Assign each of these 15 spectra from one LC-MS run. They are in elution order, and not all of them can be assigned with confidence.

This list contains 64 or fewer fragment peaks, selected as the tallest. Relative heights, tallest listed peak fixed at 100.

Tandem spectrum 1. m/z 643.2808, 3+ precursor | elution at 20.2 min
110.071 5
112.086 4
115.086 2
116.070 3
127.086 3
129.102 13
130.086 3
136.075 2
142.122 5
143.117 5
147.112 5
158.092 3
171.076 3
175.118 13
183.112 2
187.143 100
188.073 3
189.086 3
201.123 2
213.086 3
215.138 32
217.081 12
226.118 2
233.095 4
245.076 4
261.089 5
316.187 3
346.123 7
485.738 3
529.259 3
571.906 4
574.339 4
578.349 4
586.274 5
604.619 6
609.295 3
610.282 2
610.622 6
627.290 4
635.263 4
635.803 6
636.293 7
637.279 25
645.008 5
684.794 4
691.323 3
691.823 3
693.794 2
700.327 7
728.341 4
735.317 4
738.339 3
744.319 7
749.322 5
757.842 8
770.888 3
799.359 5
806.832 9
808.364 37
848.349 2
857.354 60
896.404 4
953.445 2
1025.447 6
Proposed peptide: TLTDEVNSPDS[Phospho]DRRDK, probability 55%; TLTDEVNS[Phospho]PDSDRRDK, probability 35%
Precursor neutral mass: 1926.821 Da
Assignments (first sequence):
147.112 → y1
574.339 → y4
635.263 → y10++
684.794 → y11++
749.322 → y12++
806.832 → y13++
857.354 → y14++
571.906 → y14+++
215.138 → b2
316.187 → b3
129.102 → y1-H2O
130.086 → y1-NH3
485.738 → y8-H3PO4++
586.274 → y10-H3PO4++
635.803 → y11-H3PO4++
700.327 → y12-H3PO4++
757.842 → y13-H3PO4++
808.364 → y14-H3PO4++
848.349 → y14-H2O++
187.143 → a2
610.622 → prec-H3PO4+++
637.279 → prec-H2O+++
189.086 → internal TD-CO
213.086 → internal PD
217.081 → internal TD
245.076 → internal DE
346.123 → internal TDE
112.086 → R-NH3 immonium

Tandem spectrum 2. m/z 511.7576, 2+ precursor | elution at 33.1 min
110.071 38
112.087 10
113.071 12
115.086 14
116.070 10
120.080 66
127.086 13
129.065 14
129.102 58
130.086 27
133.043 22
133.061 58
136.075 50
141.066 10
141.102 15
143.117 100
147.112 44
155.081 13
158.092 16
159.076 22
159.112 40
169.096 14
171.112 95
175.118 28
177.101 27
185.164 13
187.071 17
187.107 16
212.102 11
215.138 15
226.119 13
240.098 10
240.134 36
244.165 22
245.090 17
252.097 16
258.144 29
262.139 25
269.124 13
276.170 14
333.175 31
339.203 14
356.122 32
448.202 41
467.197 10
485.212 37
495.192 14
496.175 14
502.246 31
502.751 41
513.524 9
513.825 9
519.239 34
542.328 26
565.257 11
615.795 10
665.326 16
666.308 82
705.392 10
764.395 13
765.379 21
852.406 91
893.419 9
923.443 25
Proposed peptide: VASVFAN[Deamidated]ADK, probability 99%
Formula: C45H71N11O16; Precursor error: -7.2 ppm; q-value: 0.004; Precursor neutral mass: 1021.501 Da; Order not fixed by the main ion series: none
Assignments:
147.112 → y1
262.139 → y2
333.175 → y3
448.202 → y4
519.239 → y5
666.308 → y6
765.379 → y7
852.406 → y8
923.443 → y9
171.112 → b2
258.144 → b3
129.102 → y1-H2O
130.086 → y1-NH3
240.134 → b3-H2O
339.203 → b4-H2O
143.117 → a2
502.751 → prec-H2O++
141.066 → internal AS-H2O
159.076 → internal AS
159.112 → internal SV-CO
169.096 → internal SV-H2O
187.071 → internal AN[Deamidated]
187.107 → internal SV
120.080 → F immonium

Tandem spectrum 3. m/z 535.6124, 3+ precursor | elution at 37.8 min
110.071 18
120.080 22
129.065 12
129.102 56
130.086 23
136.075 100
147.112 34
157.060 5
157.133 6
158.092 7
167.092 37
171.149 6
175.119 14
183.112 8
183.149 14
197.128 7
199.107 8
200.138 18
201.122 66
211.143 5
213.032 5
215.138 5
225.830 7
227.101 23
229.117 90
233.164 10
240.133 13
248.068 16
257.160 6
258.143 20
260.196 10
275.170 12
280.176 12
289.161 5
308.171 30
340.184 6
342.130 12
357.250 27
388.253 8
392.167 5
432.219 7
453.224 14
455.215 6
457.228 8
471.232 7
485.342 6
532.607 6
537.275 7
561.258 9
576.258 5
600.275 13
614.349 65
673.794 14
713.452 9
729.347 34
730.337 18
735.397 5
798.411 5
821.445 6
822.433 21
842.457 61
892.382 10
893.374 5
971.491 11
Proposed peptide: [Carbamidomethyl]-HLYEEYVEKPLK, probability 40%; H[Carbamidomethyl]LYEEYVEKPLK, probability 30%; anything else, probability 30%
Precursor neutral mass: 1603.815 Da
Assignments (first sequence):
147.112 → y1
260.196 → y2
357.250 → y3
485.342 → y4
713.452 → y6
308.171 → b2
471.232 → b3
600.275 → b4
892.382 → b6
129.102 → y1-H2O
130.086 → y1-NH3
453.224 → b3-H2O
167.092 → a1
280.176 → a2
110.071 → H immonium
136.075 → Y immonium

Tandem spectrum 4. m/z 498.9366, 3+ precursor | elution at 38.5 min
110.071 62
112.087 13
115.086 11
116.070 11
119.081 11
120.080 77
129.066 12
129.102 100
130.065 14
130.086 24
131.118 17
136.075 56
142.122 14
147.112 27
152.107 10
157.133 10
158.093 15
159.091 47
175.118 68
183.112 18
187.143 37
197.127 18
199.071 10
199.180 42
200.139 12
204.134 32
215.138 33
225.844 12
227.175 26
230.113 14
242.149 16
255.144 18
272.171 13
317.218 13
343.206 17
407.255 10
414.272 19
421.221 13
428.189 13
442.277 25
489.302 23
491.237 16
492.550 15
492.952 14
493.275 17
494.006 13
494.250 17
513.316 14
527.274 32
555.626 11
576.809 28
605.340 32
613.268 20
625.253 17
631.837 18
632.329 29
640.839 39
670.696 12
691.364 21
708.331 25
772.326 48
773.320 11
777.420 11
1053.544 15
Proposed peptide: LTQVLN[Ammonia-loss]THYVAPR, probability 70%; anything else, probability 30%
Precursor neutral mass: 1493.788 Da
Assignments:
175.118 → y1
272.171 → y2
343.206 → y3
442.277 → y4
605.340 → y5
640.839 → y11++
691.364 → y12++
215.138 → b2
1053.544 → b9
527.274 → b9++
576.809 → b10++
158.093 → y1-NH3
255.144 → y2-NH3
631.837 → y11-H2O++
632.329 → y11-NH3++
197.127 → b2-H2O
187.143 → a2
110.071 → H immonium
112.087 → R-NH3 immonium
136.075 → Y immonium

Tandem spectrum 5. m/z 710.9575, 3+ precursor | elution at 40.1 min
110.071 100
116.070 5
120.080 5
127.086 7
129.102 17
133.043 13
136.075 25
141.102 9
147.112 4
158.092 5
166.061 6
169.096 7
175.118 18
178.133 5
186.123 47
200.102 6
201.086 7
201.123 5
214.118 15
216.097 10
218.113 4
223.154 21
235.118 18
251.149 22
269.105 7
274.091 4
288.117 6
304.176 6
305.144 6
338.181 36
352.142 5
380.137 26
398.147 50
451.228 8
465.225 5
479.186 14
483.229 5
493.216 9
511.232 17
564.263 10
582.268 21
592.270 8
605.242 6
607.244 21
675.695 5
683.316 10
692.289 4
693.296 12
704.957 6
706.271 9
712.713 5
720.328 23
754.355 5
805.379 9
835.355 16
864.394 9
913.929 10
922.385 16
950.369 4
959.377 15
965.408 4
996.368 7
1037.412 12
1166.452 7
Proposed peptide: NVPHEDIC[Carbamidomethyl]EDSDID[Dehydrated]GDYR, probability 45%; NVPHEDIC[Carbamidomethyl]EDSDIDGD[Dehydrated]YR, probability 45%
Precursor neutral mass: 2129.851 Da
Assignments (first sequence):
175.118 → y1
338.181 → y2
607.244 → y5
720.328 → y6
835.355 → y7
922.385 → y8
1037.412 → y9
1166.452 → y10
959.377 → y16++
214.118 → b2
692.289 → b6
805.379 → b7
965.408 → b8
605.242 → b10++
706.271 → b12++
158.092 → y1-NH3
950.369 → y16-H2O++
186.123 → a2
704.957 → prec-H2O+++
235.118 → internal PH
479.186 → internal PHED
592.270 → internal PHEDI
110.071 → H immonium
133.043 → C(cam) immonium
136.075 → Y immonium

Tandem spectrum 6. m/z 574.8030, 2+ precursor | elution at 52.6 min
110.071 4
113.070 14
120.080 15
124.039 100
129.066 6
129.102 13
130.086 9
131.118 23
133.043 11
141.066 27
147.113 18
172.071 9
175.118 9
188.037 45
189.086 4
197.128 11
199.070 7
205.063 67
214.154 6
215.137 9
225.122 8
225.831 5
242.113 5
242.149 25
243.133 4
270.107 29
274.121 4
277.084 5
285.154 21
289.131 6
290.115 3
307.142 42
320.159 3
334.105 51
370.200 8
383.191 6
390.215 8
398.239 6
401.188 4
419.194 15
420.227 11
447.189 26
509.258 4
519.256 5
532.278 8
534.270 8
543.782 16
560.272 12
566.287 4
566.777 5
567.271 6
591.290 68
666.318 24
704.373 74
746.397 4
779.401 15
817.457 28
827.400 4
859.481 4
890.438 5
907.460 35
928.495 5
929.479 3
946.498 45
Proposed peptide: LQQIFESQR, probability 99%
Formula: C50H81N15O16; Precursor error: -6.2 ppm; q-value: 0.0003; Precursor neutral mass: 1147.591 Da; Order not fixed by the main ion series: L1-Q2, E6-Q8
Assignments:
175.118 → y1
519.256 → y4
666.318 → y5
779.401 → y6
907.460 → y7
242.149 → b2
890.438 → y7-NH3
509.258 → y8-H2O++
225.122 → b2-NH3
214.154 → a2
566.287 → prec-NH3++
120.080 → F immonium

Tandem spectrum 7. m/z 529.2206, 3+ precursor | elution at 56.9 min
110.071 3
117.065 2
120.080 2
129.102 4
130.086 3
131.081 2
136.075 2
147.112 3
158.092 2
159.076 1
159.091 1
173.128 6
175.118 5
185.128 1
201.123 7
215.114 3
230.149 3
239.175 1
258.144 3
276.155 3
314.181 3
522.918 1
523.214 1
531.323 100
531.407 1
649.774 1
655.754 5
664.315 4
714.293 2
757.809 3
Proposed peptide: ASEVEEILDGNDEK + a calcium ion in place of two protons (+37.947 Da) (site open), probability 40%; anything else, probability 60%
Precursor neutral mass: 1584.640 Da
Assignments:
147.112 → y1
276.155 → y2
649.774 → y11++
714.293 → y12++
757.809 → y13++
159.076 → b2
129.102 → y1-H2O
130.086 → y1-NH3
258.144 → y2-H2O
131.081 → a2
523.214 → prec-H2O+++

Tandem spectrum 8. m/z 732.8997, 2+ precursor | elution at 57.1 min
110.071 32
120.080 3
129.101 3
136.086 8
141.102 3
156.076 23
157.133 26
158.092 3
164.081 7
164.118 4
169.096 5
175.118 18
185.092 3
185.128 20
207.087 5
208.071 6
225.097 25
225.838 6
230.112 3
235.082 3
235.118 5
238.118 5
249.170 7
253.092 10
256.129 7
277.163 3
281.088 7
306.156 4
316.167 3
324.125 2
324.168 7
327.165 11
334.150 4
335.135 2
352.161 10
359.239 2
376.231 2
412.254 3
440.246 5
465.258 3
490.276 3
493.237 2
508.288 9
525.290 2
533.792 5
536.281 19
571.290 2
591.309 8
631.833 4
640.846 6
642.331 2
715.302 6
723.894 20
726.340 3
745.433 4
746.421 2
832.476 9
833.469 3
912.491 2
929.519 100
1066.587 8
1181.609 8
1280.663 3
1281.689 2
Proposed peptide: AIVN[Deamidated]HPSAALMALR, probability 99%
Formula: C64H109N19O18S; Precursor error: -4.8 ppm; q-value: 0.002; Precursor neutral mass: 1463.785 Da; Order not fixed by the main ion series: A1-I2, A8-L10, A12-L13
Assignments:
175.118 → y1
359.239 → y3
490.276 → y4
745.433 → y7
832.476 → y8
929.519 → y9
465.258 → y9++
1066.587 → y10
533.792 → y10++
1181.609 → y11
591.309 → y11++
1280.663 → y12
640.846 → y12++
185.128 → b2
536.281 → b5
158.092 → y1-NH3
912.491 → y9-NH3
525.290 → y10-NH3++
631.833 → y12-H2O++
157.133 → a2
508.288 → a5
723.894 → prec-H2O++
185.092 → internal PS
225.097 → internal N[Deamidated]H-CO
230.112 → internal SAA
235.118 → internal HP
238.118 → internal PSA-H2O
253.092 → internal N[Deamidated]H
256.129 → internal PSA
316.167 → internal ALM
327.165 → internal PSAA
352.161 → internal VN[Deamidated]H
440.246 → internal PSAAL
571.290 → internal PSAALM
110.071 → H immonium

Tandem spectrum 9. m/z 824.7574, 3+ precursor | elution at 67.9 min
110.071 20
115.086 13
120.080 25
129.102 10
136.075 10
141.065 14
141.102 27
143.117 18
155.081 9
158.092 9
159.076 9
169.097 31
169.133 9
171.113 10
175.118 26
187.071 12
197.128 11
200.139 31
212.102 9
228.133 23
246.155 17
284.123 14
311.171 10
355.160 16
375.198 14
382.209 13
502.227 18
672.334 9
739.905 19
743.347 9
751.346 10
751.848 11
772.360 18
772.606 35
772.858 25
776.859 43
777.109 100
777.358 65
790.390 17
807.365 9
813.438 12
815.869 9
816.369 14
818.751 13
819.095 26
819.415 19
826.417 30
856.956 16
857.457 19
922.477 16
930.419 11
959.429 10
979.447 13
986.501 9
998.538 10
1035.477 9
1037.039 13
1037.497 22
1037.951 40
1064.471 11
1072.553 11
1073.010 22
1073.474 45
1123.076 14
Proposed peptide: NLTATQMSFPVQGVHTVAQTVSR, probability 90%
Formula: C106H174N32O34S; Precursor error: -3.5 ppm; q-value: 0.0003; Precursor neutral mass: 2471.250 Da; Order not fixed by the main ion series: N1-L2, P10-V14, H15-S22
Assignments:
175.118 → y1
998.538 → y9
739.905 → y14++
813.438 → y15++
856.956 → y16++
922.477 → y17++
986.501 → y18++
1037.039 → y19++
1072.553 → y20++
1123.076 → y21++
228.133 → b2
158.092 → y1-NH3
311.171 → b3-H2O
382.209 → b4-H2O
743.347 → b7-NH3
200.139 → a2
818.751 → prec-H2O+++
819.095 → prec-NH3+++
110.071 → H immonium
120.080 → F immonium
857.457 → y16++ M+1

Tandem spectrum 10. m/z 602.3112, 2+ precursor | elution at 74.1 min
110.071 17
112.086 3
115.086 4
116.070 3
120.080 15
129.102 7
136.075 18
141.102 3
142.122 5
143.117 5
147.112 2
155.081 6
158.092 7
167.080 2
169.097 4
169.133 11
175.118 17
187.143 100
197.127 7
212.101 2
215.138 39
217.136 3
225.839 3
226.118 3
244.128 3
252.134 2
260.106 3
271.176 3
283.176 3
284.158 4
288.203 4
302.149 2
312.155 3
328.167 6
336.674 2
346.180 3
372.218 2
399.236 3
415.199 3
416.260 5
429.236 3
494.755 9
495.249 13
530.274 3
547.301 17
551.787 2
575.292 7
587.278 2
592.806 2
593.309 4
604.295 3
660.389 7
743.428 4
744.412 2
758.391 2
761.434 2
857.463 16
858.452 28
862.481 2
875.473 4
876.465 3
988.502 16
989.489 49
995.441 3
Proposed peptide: TLMN[Ammonia-loss]TIMQLR, probability 75%; anything else, probability 25%
Precursor neutral mass: 1202.608 Da
Assignments:
175.118 → y1
288.203 → y2
416.260 → y3
547.301 → y4
660.389 → y5
761.434 → y6
858.452 → y7
989.489 → y8
495.249 → y8++
551.787 → y9++
215.138 → b2
346.180 → b3
158.092 → y1-NH3
271.176 → y2-NH3
399.236 → y3-NH3
530.274 → y4-NH3
743.428 → y6-H2O
744.412 → y6-NH3
372.218 → y6-H2O++
197.127 → b2-H2O
328.167 → b3-H2O
187.143 → a2
593.309 → prec-H2O++
260.106 → internal MQ
312.155 → internal N[Ammonia-loss]TI
112.086 → R-NH3 immonium

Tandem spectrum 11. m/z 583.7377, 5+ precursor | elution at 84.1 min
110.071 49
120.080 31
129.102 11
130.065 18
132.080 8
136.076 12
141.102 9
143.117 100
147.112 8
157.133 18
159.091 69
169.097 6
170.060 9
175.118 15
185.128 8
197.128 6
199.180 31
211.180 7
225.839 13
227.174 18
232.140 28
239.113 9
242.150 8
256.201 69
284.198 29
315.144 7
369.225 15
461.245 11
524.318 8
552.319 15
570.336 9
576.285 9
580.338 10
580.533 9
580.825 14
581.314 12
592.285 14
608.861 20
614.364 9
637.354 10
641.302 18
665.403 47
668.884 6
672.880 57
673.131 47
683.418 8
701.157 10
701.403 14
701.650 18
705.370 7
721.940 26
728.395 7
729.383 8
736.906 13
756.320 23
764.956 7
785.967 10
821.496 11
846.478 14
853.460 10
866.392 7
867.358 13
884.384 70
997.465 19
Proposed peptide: LLGIHTQTRPVIIQALWQYIK[Carbamidomethyl]THK, probability 35%; LLGIHTQTRPVIIQALWQYIKTH[Carbamidomethyl]K, probability 35%; anything else, probability 30%
Precursor neutral mass: 2913.652 Da
Assignments (first sequence):
147.112 → y1
570.336 → y4
683.418 → y5
846.478 → y6
580.825 → y8++
637.354 → y9++
672.880 → y10++
736.906 → y11++
227.174 → b2
284.198 → b3
608.861 → b11++
665.403 → b12++
721.940 → b13++
785.967 → b14++
524.318 → b14+++
821.496 → b15++
129.102 → y1-H2O
552.319 → y4-H2O
728.395 → y11-NH3++
199.180 → a2
256.201 → a3
580.338 → prec-NH3^5
157.133 → internal AL-CO
185.128 → internal AL
197.128 → internal PV
239.113 → internal HT
242.150 → internal IQ
315.144 → internal WQ
110.071 → H immonium
136.076 → Y immonium
159.091 → W immonium

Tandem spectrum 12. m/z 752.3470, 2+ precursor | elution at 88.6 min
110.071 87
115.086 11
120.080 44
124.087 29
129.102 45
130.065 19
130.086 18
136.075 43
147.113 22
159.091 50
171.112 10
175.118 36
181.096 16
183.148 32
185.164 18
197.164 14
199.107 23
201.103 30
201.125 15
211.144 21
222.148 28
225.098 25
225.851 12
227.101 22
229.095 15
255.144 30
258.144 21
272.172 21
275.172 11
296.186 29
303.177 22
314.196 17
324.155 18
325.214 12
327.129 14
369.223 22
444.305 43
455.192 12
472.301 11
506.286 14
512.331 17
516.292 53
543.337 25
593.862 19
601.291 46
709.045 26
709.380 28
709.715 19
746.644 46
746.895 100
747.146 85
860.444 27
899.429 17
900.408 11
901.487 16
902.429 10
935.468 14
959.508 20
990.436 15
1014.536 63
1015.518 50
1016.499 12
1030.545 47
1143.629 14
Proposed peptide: PTDSILEDQSDQR, probability 40%; anything else, probability 60%
Precursor neutral mass: 1502.679 Da
Assignments:
175.118 → y1
303.177 → y2
990.436 → y8
199.107 → b2
181.096 → b2-H2O
171.112 → a2

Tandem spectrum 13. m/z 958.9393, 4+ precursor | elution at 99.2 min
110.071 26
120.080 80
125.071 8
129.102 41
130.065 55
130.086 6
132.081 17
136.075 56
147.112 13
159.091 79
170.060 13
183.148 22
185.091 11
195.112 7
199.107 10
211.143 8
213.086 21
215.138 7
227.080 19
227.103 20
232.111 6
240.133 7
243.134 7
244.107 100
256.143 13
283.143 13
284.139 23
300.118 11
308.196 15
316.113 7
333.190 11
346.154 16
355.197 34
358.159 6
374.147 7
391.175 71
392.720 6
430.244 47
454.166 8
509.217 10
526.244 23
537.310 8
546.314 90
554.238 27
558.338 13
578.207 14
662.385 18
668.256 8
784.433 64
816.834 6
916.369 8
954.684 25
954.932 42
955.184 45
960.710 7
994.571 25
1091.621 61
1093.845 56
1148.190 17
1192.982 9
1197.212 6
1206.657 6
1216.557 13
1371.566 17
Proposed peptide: WGFYPDSYDTWVHSNDVDAEIEDPPIPEKPWK, probability 90%
Formula: C179H242N40O55; Precursor error: -2.3 ppm; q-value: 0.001; Precursor neutral mass: 3831.728 Da; Order not fixed by the main ion series: W1-G2, P5-E20, I21-E22, P25-I26, P27-E28
Assignments:
147.112 → y1
333.190 → y2
430.244 → y3
558.338 → y4
784.433 → y6
392.720 → y6++
994.571 → y8
1091.621 → y9
546.314 → y9++
1206.657 → y10
1093.845 → y28+++
1148.190 → y29+++
1197.212 → y30+++
244.107 → b2
391.175 → b3
554.238 → b4
1192.982 → b20++
1371.566 → b23++
129.102 → y1-H2O
130.086 → y1-NH3
537.310 → y9-H2O++
526.244 → a4
954.684 → prec-NH3++++
183.148 → internal PI-CO
185.091 → internal PD-CO
195.112 → internal PP
199.107 → internal PE-CO
211.143 → internal PI
213.086 → internal PD
215.138 → internal EI-CO
227.103 → internal PE
243.134 → internal EI
256.143 → internal PW-CO
284.139 → internal PW
300.118 → internal PDS
308.196 → internal PPI
316.113 → internal DAE
355.197 → internal PEK
358.159 → internal IED
454.166 → internal HSND
578.207 → internal PDSYD
662.385 → internal PPIPEK
110.071 → H immonium
120.080 → F immonium
136.075 → Y immonium
159.091 → W immonium
954.932 → prec-NH3++++ M+1
955.184 → prec-NH3++++ M+2

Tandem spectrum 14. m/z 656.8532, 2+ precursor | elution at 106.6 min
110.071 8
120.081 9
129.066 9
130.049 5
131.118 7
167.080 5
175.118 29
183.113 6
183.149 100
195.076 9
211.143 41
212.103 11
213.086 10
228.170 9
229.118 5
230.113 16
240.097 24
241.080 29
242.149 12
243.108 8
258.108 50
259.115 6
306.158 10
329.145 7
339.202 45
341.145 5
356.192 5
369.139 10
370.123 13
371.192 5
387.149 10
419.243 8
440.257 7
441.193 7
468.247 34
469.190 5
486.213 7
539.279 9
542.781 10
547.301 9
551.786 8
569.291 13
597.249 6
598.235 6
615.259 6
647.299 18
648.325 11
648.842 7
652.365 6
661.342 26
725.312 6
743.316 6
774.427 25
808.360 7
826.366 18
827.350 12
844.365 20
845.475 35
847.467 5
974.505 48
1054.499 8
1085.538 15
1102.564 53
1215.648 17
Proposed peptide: PLQEALNQLMR, probability 99%
Formula: C56H97N17O17S; Precursor error: -3.9 ppm; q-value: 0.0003; Precursor neutral mass: 1311.692 Da; Order not fixed by the main ion series: none
Assignments:
175.118 → y1
306.158 → y2
419.243 → y3
547.301 → y4
661.342 → y5
774.427 → y6
974.505 → y8
1102.564 → y9
551.786 → y9++
1215.648 → y10
211.143 → b2
339.202 → b3
468.247 → b4
539.279 → b5
652.365 → b6
1085.538 → y9-NH3
542.781 → y9-H2O++
183.149 → a2
230.113 → internal QE-CO
240.097 → internal QE-H2O
242.149 → internal LQ
243.108 → internal NQ
258.108 → internal QE
329.145 → internal QEA
356.192 → internal LNQ
371.192 → internal LQE

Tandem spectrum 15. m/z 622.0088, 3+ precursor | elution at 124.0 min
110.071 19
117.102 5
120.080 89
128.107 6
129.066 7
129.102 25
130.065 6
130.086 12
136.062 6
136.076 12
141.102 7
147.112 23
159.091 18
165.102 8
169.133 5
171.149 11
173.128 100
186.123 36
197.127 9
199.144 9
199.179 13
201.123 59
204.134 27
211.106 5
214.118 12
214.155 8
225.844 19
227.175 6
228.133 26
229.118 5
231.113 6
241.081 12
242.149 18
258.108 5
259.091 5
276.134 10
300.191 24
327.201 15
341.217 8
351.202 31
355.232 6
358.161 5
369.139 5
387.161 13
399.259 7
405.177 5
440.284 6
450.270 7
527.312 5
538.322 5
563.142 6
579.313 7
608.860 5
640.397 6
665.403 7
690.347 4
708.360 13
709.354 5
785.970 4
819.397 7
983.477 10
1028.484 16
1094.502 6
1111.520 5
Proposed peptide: SLVVQLLQFQEEVFGK, probability 99%
Formula: C87H138N20O25; Precursor error: -5.2 ppm; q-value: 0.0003; Precursor neutral mass: 1863.005 Da; Order not fixed by the main ion series: S1-L2, L7-Q8, F9-Q10
Assignments:
147.112 → y1
204.134 → y2
351.202 → y3
450.270 → y4
579.313 → y5
708.360 → y6
983.477 → y8
201.123 → b2
300.191 → b3
399.259 → b4
527.312 → b5
640.397 → b6
129.102 → y1-H2O
130.086 → y1-NH3
186.123 → y2-H2O
690.347 → y6-H2O
1094.502 → y9-NH3
173.128 → a2
171.149 → internal VV-CO
199.144 → internal VV
199.179 → internal LL-CO
211.106 → internal EV-H2O
214.155 → internal QL-CO
227.175 → internal LL
228.133 → internal VQ
229.118 → internal EV
241.081 → internal EE-H2O
242.149 → internal QL
258.108 → internal QE
259.091 → internal EE
276.134 → internal QF
327.201 → internal VVQ
341.217 → internal VQL
355.232 → internal QLL
358.161 → internal EEV
405.177 → internal FQE
440.284 → internal LVVQ
120.080 → F immonium

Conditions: The analysed material came from Homo sapiens. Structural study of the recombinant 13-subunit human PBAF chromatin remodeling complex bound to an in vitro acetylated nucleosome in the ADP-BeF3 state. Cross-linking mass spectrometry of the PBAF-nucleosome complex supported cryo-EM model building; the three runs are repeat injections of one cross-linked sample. Conditions of this sample: strain: Expi293F; material: purified recombinant PBAF complex bound to acetylated nucleosome; treatment: DSS cross-linking with ADP-BeF3. Peptides were produced with trypsin as the protease. Acquired on Q Exactive with HCD.